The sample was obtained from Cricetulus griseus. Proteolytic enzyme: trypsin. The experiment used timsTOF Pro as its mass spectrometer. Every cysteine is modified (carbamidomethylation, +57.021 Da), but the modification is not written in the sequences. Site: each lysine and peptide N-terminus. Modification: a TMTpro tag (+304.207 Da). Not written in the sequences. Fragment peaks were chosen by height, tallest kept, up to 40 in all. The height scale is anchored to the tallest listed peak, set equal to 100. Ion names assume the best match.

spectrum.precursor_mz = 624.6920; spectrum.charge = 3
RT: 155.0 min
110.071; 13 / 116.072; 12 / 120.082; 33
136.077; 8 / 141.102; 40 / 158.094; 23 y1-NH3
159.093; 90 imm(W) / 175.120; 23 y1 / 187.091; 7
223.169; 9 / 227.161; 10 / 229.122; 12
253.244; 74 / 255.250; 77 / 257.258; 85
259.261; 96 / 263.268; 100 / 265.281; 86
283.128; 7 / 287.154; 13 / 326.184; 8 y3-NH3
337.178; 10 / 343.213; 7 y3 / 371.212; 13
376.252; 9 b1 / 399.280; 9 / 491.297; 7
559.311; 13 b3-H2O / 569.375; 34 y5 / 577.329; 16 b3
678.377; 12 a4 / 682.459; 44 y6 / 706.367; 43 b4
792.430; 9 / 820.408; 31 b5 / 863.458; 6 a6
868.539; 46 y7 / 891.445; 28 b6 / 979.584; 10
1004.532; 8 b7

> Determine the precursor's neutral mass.
First m/z − 1.00728, then × 3: 1871.054 Da.

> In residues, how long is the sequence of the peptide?
It contains 14 residues.

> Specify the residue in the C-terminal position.
R (arginine).

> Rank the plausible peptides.
ANSENALWLLLPAR, near certain

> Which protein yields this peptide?
3'-5' exoribonuclease HELZ2 (Helz2, A0A9J7G412), residues 685 to 698; it is shared, with other genes numbering 3.